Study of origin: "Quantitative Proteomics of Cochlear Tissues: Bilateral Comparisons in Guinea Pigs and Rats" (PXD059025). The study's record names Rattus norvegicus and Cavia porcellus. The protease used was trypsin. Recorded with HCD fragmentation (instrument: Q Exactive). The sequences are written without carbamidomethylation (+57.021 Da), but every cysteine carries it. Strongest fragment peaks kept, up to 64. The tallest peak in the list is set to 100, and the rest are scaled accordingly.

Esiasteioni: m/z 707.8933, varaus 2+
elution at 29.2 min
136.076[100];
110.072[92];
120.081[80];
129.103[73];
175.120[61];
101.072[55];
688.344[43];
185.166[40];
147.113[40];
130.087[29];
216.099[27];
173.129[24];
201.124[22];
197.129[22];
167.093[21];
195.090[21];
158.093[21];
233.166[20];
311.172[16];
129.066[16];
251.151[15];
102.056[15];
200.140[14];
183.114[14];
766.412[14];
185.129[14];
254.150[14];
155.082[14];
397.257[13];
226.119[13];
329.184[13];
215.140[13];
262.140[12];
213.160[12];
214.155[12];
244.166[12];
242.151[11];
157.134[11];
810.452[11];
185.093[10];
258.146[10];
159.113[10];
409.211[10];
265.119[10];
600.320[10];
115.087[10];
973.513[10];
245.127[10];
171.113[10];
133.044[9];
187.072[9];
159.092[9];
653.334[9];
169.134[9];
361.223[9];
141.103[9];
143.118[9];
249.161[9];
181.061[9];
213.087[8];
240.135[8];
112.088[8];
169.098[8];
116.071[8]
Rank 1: ISQLYGDLQHLK [0.99]
Matched intensity: 39%
Backbone bonds with an ion: 6 of 11
Taxon: Cavia porcellus
Measured neutral mass: 1413.772 Da
Stretches of unproven order: I1-S2, G6-Q9, H10-L11
Annotated peaks: 147.113 -> y1 | 397.257 -> y3 | 810.452 -> y7 | 973.513 -> y8 | 201.124 -> b2 | 329.184 -> b3 | 129.103 -> y1-H2O | 130.087 -> y1-NH3 | 183.114 -> b2-H2O | 311.172 -> b3-H2O | 173.129 -> a2 | 101.072 -> immonium Q | 110.072 -> immonium H | 136.076 -> immonium Y